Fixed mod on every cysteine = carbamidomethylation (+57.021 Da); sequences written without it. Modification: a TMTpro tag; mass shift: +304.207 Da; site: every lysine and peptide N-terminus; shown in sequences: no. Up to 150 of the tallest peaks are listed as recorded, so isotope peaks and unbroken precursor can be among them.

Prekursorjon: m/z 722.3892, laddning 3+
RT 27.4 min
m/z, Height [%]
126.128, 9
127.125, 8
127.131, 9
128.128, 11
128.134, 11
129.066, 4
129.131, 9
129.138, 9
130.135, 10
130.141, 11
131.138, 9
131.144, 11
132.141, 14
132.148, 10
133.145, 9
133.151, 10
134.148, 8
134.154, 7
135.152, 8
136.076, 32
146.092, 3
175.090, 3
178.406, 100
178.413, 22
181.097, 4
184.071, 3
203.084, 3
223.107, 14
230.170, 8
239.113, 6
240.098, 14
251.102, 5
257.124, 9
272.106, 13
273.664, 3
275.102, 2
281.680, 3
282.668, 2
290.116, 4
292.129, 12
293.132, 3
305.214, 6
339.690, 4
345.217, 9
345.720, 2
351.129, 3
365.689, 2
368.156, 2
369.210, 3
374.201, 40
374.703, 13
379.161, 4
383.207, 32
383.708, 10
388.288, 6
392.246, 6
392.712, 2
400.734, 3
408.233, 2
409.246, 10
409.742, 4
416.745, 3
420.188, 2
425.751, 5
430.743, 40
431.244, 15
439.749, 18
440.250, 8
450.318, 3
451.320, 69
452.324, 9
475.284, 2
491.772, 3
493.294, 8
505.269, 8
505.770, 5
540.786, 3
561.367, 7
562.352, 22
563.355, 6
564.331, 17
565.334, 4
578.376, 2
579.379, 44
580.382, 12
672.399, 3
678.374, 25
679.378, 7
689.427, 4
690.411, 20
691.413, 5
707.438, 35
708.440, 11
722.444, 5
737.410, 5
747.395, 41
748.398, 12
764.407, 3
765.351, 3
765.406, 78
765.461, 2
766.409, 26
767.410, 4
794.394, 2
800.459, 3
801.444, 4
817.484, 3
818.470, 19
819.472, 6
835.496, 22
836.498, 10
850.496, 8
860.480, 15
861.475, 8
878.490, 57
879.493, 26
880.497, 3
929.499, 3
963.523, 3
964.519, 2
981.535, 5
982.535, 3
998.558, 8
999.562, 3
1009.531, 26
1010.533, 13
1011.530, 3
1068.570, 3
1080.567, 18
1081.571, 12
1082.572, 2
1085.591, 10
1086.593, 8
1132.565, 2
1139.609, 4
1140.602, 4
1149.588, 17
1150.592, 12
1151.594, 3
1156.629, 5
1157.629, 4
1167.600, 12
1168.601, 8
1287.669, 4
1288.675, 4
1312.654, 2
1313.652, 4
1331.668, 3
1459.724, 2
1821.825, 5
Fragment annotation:
b5	765.406
y1	451.320
b6	878.490
y2	579.379
b5-H2O	747.395
y3	707.438
immonium Y	136.076
b6+i	879.493
b5+i	766.409
b7	1009.531
b4	678.374
y2-NH3	562.352
y4	835.496
y3-NH3	690.411
y4-NH3	818.470
b8	1080.567
b3	564.331
b9-H2O	1149.588
b6-H2O	860.480
reporter	132.141
internal-SY-CO	223.107
b7+i	1010.533
internal-MAS-H2O	272.106
y2+i	580.382
b5-H2O+i	748.398
b8+i	1081.571
b9	1167.600
b9-H2O+i	1150.592
internal-YQ	292.129
reporter	128.134
y3+i	708.440
reporter	130.141
reporter	128.128
reporter	131.144
reporter	132.148
reporter	130.135
reporter	133.151
y6	1085.591
y4+i	836.498
reporter	131.138
reporter	127.131
reporter	126.128
reporter	129.131
reporter	129.138
y1+i	452.324
reporter	133.145
internal-QQ	257.124
reporter	134.148
b2	493.294
reporter	135.152
a6	850.496
b9+i	1168.601
y6+i	1086.593
reporter	127.125
y5	998.558
y2-H2O	561.367
reporter	134.154
b4+i	679.378
y2-NH3+i	563.355
y4-NH3+i	819.472
cleaved tag	305.214
b1	392.246
y7	1156.629
y3-NH3+i	691.413
a5	737.410
y5-NH3	981.535
internal-SY	251.102
b5+2i	767.410
y3-H2O	689.427
y8	1287.669
y7-NH3	1139.609
y4-NH3²⁺	409.742
b3+i	565.334
internal-SYQ	379.161
y7+i	1157.629
y7-NH3+i	1140.602
internal-MAS	290.116
y8+i	1288.675
y5+i	999.562
internal-MA-CO	175.090
b6+2i	880.497
y6-NH3	1068.570
internal-YQ+i	293.132
b7+2i	1011.530
y5-NH3+i	982.535
b9-H2O+2i	1151.594
y2-NH3²⁺	281.680
y4-H2O	817.484
internal-MA	203.084
b10-H2O	1312.654
b8+2i	1082.572
internal-YQQ	420.188
b2-H2O	475.284
ID: STANSIMASYQQQK (99%)
PTMs: only the fixed ones
Theoretical neutral mass: 2164.1443 Da
Error: +0.7 ppm
Matched intensity: 70%
Bonds covered: 13 of 13
Protein match: Elongator complex protein 1 (ELP1, O95163)
Precursor neutral mass: 2164.146 Da
Specificity: one end was not made by the enzyme
Stretches of unproven order: none

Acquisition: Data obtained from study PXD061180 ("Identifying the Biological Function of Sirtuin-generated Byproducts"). The sample was prepared from Homo sapiens. Sample details: strain: HCT116; material: cell lysate; extract: soluble fraction after 48-58 °C heat gradient; multiplexed treatments: water control, O-acetyl-ADP-ribose, ADP-ribose, nicotinamide, NAD, AMP (1 mM each). Proteins were cut into peptides with trypsin. Instrument and fragmentation method: Orbitrap Fusion Lumos, HCD.